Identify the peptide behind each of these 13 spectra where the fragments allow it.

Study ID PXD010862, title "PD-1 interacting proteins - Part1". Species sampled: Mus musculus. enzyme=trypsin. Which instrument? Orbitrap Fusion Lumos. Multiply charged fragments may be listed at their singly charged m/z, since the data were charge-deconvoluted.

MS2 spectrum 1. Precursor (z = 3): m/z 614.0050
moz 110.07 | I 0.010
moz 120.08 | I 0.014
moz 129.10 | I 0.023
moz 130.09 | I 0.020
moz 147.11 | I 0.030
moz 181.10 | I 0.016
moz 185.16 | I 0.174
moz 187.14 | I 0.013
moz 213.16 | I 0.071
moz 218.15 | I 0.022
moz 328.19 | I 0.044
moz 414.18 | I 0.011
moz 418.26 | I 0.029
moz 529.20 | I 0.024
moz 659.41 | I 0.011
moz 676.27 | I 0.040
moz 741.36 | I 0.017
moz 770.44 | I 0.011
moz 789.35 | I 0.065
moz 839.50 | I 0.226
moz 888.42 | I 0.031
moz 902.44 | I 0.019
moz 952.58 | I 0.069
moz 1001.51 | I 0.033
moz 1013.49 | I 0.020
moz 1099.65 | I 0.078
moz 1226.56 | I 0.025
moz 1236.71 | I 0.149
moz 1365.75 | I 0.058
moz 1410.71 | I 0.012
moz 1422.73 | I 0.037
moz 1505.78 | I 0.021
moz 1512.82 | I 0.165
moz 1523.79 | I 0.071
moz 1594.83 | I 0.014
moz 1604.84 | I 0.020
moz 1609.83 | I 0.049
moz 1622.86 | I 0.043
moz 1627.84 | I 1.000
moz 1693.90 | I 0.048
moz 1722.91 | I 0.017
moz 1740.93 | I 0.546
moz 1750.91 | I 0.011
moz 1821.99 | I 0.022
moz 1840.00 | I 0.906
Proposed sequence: VLDFEHVLPMLQTVAK (75%)
Observed mass: 1838.993 Da
Identified fragments:
110.07,H immonium
120.08,F immonium
129.10,y1-H2O
130.09,y1-NH3
147.11,y1
185.16,a2
213.16,b2
218.15,y2
328.19,b3
414.18,int FEH
418.26,y4
529.20,int DFEH
659.41,y6
741.36,b6
1099.65,y10
1236.71,y11
1365.75,y12
1422.73,b12
1505.78,b13-H2O
1512.82,y13
1523.79,b13
1604.84,b14-H2O
1609.83,y14-H2O
1622.86,b14
1627.84,y14
1693.90,b15
1722.91,y15-H2O
1740.93,y15
1840.00,parent

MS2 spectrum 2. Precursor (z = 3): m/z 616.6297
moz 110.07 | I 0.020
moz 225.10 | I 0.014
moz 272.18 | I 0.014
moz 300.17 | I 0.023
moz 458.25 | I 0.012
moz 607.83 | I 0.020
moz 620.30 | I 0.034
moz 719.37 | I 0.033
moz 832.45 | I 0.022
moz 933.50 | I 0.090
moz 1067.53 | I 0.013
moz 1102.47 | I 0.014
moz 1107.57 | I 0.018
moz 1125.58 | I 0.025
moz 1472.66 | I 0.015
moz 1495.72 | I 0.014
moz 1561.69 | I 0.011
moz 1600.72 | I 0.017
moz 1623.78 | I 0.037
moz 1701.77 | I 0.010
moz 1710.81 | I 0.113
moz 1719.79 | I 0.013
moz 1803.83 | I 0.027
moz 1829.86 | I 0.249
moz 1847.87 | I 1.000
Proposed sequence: HSQAVEELADQLEQTK, carrying a sodium ion in place of a proton (+21.982 Da) at an undetermined site (40%)
Observed mass: 1846.867 Da
Identified fragments:
110.07,H immonium
225.10,b2
1067.53,y9
1102.47,b10
1472.66,b13
1495.72,y13
1600.72,b14
1623.78,y14
1701.77,b15
1710.81,y15
1847.87,parent

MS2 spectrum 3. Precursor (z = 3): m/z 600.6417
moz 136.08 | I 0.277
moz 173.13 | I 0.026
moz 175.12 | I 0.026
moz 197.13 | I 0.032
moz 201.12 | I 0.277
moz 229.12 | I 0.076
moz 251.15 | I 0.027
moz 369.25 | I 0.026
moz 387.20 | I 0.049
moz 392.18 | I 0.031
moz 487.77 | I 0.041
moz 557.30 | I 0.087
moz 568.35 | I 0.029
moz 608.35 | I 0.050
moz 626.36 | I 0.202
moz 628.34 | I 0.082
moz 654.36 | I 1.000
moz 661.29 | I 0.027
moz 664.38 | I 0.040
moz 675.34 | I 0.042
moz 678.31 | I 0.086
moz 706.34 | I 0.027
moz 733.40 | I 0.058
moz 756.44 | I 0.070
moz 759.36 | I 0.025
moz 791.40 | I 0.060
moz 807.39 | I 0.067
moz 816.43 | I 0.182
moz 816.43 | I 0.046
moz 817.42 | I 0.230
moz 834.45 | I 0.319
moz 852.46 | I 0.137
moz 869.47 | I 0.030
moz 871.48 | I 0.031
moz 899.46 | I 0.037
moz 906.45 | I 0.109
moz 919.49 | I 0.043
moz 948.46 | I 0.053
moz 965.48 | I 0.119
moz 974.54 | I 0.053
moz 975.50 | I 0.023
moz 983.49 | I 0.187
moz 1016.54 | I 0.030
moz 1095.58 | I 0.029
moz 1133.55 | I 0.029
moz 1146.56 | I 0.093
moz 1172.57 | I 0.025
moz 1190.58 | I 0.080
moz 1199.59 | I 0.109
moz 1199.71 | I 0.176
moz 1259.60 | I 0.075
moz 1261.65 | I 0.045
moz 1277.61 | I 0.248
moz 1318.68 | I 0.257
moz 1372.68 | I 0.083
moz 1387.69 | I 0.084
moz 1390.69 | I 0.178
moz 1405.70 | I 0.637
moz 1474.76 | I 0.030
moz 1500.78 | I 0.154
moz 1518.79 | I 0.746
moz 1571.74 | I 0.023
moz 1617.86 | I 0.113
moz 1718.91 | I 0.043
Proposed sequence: HIVLSGGSTMYPGLPS(fo)R (85%)
Monoisotopic mass: 1798.9036 Da
Error: -0.2 ppm
Explained intensity: 35%
Bonds covered: 8 of 16
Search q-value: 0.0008
Observed mass: 1798.903 Da
Stretches of unproven order: H1-I2, V3-G7, S8-T9, G13-L14, P15-S16
Identified fragments:
136.08,Y immonium
175.12,y1
251.15,b2
387.20,y3
557.30,y5
654.36,y6
664.38,b7
733.40,b8-H2O
817.42,y7
834.45,b9-H2O
852.46,b9
948.46,y8
965.48,b10-H2O
983.49,b10
1146.56,b11

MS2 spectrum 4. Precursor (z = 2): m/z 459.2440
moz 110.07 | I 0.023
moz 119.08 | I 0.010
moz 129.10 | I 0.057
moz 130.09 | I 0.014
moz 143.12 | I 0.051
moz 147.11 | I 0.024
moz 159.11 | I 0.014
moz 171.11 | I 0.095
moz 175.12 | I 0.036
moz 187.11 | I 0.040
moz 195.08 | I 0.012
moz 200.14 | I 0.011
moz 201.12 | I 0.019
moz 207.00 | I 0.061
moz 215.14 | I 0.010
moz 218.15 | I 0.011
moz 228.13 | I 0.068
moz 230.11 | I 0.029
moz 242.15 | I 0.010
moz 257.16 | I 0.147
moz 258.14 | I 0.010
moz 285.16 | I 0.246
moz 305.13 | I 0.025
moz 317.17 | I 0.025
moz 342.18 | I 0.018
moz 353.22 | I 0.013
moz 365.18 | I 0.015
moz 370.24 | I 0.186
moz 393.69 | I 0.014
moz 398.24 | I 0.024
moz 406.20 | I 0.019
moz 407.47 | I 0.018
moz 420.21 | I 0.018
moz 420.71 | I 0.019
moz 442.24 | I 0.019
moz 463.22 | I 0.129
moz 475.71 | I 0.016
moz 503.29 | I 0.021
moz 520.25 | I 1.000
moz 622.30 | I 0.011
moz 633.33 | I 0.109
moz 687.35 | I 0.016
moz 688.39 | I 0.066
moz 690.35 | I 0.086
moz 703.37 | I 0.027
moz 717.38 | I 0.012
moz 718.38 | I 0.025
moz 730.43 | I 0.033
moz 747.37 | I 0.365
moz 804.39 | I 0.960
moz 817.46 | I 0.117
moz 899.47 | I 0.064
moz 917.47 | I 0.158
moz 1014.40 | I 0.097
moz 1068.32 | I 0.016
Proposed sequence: IGGGIGGGSSR (99%)
Monoisotopic mass: 916.4726 Da
Error: +0.9 ppm
Explained intensity: 76%
Bonds covered: 8 of 10
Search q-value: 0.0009
Observed mass: 916.473 Da
Stretches of unproven order: G8-S10
Identified fragments:
143.12,a2
171.11,b2
175.12,y1
200.14,a3
228.13,b3
257.16,a4
285.16,b4
317.17,y7²⁺
365.18,y9-H2O²⁺
370.24,a5
393.69,y10-H2O²⁺
398.24,b5
406.20,y4
463.22,y5
520.25,y6
633.33,y7
690.35,y8
747.37,y9
804.39,y10

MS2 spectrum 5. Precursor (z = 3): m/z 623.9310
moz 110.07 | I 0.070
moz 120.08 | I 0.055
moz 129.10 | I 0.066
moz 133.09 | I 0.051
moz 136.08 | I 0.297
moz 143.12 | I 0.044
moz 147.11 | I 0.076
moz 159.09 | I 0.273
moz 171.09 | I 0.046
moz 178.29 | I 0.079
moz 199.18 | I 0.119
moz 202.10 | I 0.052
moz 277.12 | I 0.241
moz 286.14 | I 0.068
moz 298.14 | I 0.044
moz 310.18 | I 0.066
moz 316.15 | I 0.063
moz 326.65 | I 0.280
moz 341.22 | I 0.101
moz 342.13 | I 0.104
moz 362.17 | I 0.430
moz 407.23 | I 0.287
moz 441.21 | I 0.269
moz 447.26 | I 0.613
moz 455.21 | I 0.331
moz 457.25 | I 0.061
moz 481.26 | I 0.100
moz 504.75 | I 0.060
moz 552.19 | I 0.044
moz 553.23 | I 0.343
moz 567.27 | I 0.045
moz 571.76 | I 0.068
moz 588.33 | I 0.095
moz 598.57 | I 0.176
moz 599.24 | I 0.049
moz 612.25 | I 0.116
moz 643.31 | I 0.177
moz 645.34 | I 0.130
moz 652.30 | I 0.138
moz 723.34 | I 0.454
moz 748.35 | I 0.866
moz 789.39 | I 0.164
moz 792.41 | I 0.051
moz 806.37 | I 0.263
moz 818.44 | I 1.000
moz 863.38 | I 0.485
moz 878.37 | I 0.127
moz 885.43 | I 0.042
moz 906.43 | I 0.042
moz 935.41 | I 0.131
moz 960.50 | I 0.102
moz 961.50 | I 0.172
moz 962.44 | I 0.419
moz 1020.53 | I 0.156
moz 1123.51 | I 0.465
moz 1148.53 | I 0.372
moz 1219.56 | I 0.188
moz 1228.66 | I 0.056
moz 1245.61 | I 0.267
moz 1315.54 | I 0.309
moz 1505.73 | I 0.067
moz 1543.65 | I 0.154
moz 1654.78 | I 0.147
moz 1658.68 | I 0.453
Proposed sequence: NPDDITQEEYGEFYK with a sodium ion in place of a proton (+21.982 Da); the site is not settled (90%)
Observed mass: 1868.771 Da
Identified fragments:
120.08,F immonium
129.10,y1-H2O
136.08,Y immonium
147.11,y1
310.18,y2
457.25,y3
599.24,y9-NH3²⁺
643.31,y5
806.37,y6
878.37,y14²⁺
935.41,y7
1315.54,y10
1543.65,y12
1658.68,y13

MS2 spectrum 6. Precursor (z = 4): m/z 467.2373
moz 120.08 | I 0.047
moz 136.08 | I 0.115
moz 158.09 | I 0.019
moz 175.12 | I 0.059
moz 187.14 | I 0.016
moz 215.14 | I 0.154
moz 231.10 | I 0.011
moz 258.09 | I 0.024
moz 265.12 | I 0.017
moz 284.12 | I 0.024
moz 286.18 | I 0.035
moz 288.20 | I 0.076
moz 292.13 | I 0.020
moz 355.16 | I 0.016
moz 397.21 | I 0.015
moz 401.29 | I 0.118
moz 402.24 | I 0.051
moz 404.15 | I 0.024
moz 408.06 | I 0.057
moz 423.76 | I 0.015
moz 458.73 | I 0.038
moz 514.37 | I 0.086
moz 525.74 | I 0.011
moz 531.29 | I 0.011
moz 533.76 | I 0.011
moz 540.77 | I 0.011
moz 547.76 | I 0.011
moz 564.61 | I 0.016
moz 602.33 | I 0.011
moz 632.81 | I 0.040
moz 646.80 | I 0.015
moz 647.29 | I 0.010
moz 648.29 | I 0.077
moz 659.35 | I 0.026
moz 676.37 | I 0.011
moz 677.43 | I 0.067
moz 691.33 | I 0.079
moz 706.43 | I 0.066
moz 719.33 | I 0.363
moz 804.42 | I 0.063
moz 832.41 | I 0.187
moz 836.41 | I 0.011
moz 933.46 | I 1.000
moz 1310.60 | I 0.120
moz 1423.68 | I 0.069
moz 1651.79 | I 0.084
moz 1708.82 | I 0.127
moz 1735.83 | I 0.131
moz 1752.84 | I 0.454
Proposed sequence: ITDIIGKEEGLGAENLR plus a calcium ion in place of two protons (+37.947 Da), site not determined (90%)
Observed mass: 1864.920 Da
Identified fragments:
158.09,y1-NH3
175.12,y1
187.14,a2
215.14,b2
288.20,y2
402.24,y3
531.29,y4
547.76,b10²⁺
602.33,y5
632.81,b12²⁺
646.80,y12-H2O²⁺
647.29,y12-NH3²⁺
659.35,y6
933.46,parent²⁺
1310.60,y12
1423.68,y13
1651.79,y15
1735.83,y16-NH3
1752.84,y16

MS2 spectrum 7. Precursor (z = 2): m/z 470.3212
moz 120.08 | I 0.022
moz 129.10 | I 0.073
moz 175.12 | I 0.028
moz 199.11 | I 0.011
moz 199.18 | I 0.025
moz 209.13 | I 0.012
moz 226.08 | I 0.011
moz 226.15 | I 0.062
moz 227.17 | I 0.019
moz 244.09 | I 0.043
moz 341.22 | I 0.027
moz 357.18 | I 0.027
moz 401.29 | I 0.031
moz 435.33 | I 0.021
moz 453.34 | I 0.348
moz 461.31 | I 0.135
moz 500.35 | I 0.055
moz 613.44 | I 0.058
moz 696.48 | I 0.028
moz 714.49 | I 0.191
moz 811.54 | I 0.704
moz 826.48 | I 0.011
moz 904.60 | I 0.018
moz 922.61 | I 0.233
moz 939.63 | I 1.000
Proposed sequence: KPTLVILR (99%)
Monoisotopic mass: 938.6277 Da
Error: +0.2 ppm
Explained intensity: 74%
Bonds covered: 6 of 7
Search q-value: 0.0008
Observed mass: 938.628 Da
Stretches of unproven order: none
Identified fragments:
175.12,y1
199.11,int PT
199.18,int IL-CO
209.13,b2-NH3
226.15,b2
227.17,int IL
401.29,y3
461.31,parent-H2O²⁺
500.35,y4
613.44,y5
696.48,y6-H2O
714.49,y6
811.54,y7
939.63,parent

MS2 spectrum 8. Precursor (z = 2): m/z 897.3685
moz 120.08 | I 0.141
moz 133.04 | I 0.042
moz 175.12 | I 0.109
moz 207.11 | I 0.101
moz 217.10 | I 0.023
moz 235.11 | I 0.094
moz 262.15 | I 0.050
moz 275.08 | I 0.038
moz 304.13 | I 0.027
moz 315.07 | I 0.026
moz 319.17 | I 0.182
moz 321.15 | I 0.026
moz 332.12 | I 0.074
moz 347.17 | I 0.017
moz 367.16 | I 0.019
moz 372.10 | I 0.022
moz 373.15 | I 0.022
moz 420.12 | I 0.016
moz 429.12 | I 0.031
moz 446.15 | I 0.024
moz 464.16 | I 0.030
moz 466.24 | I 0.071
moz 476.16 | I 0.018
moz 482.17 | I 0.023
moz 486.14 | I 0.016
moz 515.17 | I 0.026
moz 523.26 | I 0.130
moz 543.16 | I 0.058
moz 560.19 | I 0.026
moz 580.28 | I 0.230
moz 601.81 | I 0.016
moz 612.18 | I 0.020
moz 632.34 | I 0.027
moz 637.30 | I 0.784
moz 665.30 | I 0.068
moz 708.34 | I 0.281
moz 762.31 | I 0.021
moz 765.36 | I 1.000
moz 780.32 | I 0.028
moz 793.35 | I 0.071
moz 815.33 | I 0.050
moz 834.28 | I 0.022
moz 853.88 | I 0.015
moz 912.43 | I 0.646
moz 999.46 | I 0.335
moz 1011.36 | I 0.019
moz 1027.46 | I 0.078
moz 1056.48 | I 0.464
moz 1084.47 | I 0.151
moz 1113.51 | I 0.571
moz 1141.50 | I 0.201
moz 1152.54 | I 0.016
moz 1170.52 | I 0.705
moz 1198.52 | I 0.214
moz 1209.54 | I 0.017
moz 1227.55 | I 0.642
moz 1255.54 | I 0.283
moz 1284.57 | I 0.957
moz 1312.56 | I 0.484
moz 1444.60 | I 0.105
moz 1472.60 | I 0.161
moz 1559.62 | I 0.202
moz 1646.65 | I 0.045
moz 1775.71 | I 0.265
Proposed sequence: FSSC(cam)GGGGGS(fo)FGAGGGFGSR (55%); or FSS(fo)C(cam)GGGGGSFGAGGGFGSR (5%)
Too few site-determining ions to place the modification firmly.
Observed mass: 1792.722 Da
Identified fragments, taking the likeliest candidate:
120.08,F immonium
133.04,C(cam) immonium
175.12,y1
207.11,a2
217.10,b2-H2O
235.11,b2
262.15,y2
275.08,int C(cam)GG
304.13,b3-H2O
319.17,y3
464.16,b4-H2O
466.24,y4
482.17,b4
523.26,y5
580.28,y6
637.30,y7
708.34,y8
765.36,y9
780.32,y18²⁺
912.43,y10
1011.36,b11-H2O
1027.46,y11
1084.47,y12
1141.50,y13
1198.52,y14
1255.54,y15
1312.56,y16
1472.60,y17
1559.62,y18
1646.65,y19

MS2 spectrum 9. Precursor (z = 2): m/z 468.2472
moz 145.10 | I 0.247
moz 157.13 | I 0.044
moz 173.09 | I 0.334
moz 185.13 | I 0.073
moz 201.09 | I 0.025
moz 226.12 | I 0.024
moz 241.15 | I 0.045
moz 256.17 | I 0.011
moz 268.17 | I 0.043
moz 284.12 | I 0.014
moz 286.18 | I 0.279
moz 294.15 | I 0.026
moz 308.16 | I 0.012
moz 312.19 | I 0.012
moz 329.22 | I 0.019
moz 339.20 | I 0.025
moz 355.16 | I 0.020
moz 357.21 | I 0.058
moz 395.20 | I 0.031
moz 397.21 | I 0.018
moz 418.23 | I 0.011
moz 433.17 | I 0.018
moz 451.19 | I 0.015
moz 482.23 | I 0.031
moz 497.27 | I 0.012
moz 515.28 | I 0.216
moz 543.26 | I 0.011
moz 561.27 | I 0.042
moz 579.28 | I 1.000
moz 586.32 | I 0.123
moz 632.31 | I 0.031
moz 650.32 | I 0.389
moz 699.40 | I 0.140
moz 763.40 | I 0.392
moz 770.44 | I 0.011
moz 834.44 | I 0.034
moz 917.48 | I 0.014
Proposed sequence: TALAPSTM(ox)K (99%)
Monoisotopic mass: 934.4794 Da
Error: +0.5 ppm
Explained intensity: 94%
Bonds covered: 7 of 8
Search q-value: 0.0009
Observed mass: 934.480 Da
Stretches of unproven order: M8-K9
Identified fragments:
145.10,a2
157.13,int AL-CO
173.09,b2
185.13,int AL
256.17,int ALA
268.17,b3-H2O
286.18,b3
294.15,y2
329.22,a4
339.20,b4-H2O
357.21,b4
395.20,y3
418.23,y4-CH4SO
433.17,int PSTM(ox)
482.23,y4
515.28,y5-CH4SO
561.27,y5-H2O
579.28,y5
586.32,y6-CH4SO
632.31,y6-H2O
650.32,y6
699.40,y7-CH4SO
763.40,y7
770.44,y8-CH4SO
834.44,y8

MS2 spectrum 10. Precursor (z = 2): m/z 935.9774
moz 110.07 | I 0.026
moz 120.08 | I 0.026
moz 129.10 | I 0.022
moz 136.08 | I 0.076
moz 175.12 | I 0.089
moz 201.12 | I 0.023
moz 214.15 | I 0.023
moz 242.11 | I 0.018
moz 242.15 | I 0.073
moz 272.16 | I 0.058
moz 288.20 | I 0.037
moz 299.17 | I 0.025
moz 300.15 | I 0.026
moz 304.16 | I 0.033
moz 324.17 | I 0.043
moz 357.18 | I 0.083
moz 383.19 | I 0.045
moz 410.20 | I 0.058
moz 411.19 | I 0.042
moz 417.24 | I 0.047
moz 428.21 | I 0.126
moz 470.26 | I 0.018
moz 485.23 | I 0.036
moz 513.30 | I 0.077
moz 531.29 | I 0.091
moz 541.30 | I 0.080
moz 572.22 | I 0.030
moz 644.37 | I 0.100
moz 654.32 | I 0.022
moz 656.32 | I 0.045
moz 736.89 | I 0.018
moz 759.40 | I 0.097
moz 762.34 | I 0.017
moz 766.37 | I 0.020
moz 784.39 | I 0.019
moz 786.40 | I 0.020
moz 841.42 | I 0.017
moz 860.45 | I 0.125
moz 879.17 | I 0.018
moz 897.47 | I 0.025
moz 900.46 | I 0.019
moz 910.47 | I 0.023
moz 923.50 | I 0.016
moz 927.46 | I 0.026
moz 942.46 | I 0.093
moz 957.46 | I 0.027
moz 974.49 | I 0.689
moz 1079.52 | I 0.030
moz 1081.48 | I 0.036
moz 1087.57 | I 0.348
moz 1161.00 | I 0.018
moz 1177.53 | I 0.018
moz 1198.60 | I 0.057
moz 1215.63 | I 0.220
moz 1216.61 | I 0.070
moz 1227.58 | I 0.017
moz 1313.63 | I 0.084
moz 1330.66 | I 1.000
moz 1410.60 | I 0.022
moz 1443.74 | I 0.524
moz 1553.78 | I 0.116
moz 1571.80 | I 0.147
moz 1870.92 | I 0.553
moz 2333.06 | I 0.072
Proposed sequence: AN(deam)LQIDQINTDLNLER (98%)
Monoisotopic mass: 1869.9432 Da
Error: -1.6 ppm
Explained intensity: 77%
Bonds covered: 14 of 15
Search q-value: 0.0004
Observed mass: 1869.940 Da
Stretches of unproven order: N2-L3
Identified fragments:
175.12,y1
214.15,int LQ-CO
242.15,int LQ
272.16,a3
300.15,b3
304.16,y2
357.18,int N(deam)LQ
410.20,b4-H2O
411.19,b4-NH3
417.24,y3
428.21,b4
470.26,int N(deam)LQI
485.23,int QIDQ
513.30,a5
531.29,y4
541.30,b5
644.37,y5
656.32,b6
759.40,y6
766.37,b7-H2O
784.39,b7
786.40,y13²⁺
860.45,y7
897.47,b8
900.46,y15²⁺
927.46,parent-NH3²⁺
957.46,y8-NH3
974.49,y8
1087.57,y9
1198.60,y10-NH3
1215.63,y10
1227.58,b11
1313.63,y11-NH3
1330.66,y11
1443.74,y12
1553.78,y13-H2O
1571.80,y13

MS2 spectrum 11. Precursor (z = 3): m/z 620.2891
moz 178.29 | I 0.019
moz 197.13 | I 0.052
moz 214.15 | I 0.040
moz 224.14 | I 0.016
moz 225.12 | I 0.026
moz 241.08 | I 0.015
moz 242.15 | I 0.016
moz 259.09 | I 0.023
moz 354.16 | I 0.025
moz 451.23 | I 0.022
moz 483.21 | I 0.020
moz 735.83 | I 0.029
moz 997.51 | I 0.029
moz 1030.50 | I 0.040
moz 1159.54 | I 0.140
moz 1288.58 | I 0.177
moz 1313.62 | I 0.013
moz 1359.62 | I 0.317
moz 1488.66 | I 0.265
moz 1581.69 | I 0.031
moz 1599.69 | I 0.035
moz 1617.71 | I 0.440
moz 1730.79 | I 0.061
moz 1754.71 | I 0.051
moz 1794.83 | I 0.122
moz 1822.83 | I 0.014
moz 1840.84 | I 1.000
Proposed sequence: QLEEAEEEAQRANAS(fo)R (80%)
Observed mass: 1857.845 Da
Identified fragments:
214.15,a2
224.14,b2-H2O
225.12,b2-NH3
241.08,int EE-H2O
242.15,b2
259.09,int EE
354.16,b3-NH3
451.23,y8²⁺
483.21,b4-NH3
735.83,y13-H2O²⁺
1030.50,y9
1159.54,y10
1288.58,y11
1359.62,y12
1488.66,y13
1599.69,y14-H2O
1617.71,y14
1730.79,y15

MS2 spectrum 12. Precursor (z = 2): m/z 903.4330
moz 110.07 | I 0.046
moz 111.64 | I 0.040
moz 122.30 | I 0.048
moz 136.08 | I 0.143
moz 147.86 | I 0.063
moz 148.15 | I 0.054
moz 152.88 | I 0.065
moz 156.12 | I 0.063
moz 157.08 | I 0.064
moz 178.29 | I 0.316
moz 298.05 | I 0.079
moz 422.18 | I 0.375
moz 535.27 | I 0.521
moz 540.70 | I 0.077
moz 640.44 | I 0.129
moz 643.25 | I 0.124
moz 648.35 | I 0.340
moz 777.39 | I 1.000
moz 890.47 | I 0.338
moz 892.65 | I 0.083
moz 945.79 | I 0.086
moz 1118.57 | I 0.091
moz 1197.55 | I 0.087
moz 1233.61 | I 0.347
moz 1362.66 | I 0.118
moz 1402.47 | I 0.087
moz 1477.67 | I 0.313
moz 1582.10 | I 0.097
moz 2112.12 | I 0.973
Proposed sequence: GLGTDEDS(fo)LIEIIC(cam)SR (85%)
Monoisotopic mass: 1804.8513 Da
Error: +0.1 ppm
Explained intensity: 54%
Bonds covered: 8 of 15
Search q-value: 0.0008
Observed mass: 1804.851 Da
Stretches of unproven order: G1-T4, D7-L9, C14-R16
Identified fragments:
422.18,y3
535.27,y4
648.35,y5
777.39,y6
890.47,y7
1233.61,y10
1362.66,y11
1477.67,y12

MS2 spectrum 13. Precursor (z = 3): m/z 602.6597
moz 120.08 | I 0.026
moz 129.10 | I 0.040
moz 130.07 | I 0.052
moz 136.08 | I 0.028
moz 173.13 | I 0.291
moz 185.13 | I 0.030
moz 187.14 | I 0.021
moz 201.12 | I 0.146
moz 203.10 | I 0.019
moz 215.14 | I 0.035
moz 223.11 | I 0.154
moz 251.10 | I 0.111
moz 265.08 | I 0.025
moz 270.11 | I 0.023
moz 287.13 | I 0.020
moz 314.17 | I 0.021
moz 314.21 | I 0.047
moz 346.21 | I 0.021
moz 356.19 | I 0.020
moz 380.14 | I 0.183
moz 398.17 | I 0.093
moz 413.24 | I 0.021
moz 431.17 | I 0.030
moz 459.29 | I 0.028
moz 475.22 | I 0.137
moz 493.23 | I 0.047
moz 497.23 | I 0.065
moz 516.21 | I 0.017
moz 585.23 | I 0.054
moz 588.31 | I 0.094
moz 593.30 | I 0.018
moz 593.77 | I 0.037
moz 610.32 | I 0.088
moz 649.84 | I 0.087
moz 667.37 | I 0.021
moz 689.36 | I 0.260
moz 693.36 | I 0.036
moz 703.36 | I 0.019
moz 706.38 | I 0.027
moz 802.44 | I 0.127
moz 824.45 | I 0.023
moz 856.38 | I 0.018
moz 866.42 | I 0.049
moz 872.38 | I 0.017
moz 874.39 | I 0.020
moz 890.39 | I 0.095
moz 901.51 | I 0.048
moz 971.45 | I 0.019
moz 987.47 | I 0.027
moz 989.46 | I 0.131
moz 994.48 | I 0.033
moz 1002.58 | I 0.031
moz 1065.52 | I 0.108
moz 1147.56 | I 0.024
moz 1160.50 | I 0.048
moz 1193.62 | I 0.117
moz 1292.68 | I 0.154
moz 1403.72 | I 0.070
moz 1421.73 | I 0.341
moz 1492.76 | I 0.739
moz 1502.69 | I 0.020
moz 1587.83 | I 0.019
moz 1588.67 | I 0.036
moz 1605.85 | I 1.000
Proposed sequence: SIIAEVKAQYEDIAQK (99%)
Monoisotopic mass: 1804.9571 Da
Error: +0.1 ppm
Explained intensity: 59%
Bonds covered: 11 of 15
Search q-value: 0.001
Observed mass: 1804.957 Da
Stretches of unproven order: S1-I2, E11-D12, A14-K16
Identified fragments:
129.10,y1-H2O
136.08,Y immonium
173.13,a2
185.13,int IA
201.12,b2
314.17,int IAE
314.21,b3
346.21,y3
413.24,int IAEV
459.29,y4
588.31,y10-H2O²⁺
703.36,y6
866.42,y7
994.48,y8
1065.52,y9
1193.62,y10
1292.68,y11
1403.72,y12-H2O
1421.73,y12
1492.76,y13
1587.83,y14-H2O
1605.85,y14